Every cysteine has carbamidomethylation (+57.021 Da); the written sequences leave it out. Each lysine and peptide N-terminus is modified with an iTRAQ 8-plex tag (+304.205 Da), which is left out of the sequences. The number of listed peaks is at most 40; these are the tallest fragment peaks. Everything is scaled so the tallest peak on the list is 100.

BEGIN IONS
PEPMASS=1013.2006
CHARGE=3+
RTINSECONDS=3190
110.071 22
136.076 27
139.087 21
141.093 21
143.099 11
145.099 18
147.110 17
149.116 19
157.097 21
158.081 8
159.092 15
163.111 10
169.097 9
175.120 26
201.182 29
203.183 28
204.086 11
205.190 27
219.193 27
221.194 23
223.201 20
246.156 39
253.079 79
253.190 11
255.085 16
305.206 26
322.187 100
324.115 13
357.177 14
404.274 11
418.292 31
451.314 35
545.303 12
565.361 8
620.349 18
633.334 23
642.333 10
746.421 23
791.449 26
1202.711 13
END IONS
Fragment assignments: 322.187 is y2, 418.292 is b1, 136.076 is imm Y, 175.120 is y1, 746.421 is y6, 633.334 is y5, 159.092 is imm W
Top candidate: LSNGTWEYKPPSALDIPVDFR with an aluminium ion in place of three protons (+23.958 Da) (unlocalised)
Probability: 40%
Competing matches: something else (60%)

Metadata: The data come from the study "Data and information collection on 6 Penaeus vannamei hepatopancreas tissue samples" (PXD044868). This sample is of Penaeus vannamei origin. Conditions of this sample: material: hepatopancreas; treatment: white spot syndrome virus infection; time: 12 h post infection. The protein sample was treated with trypsin for digestion. Which instrument? Q Exactive HF.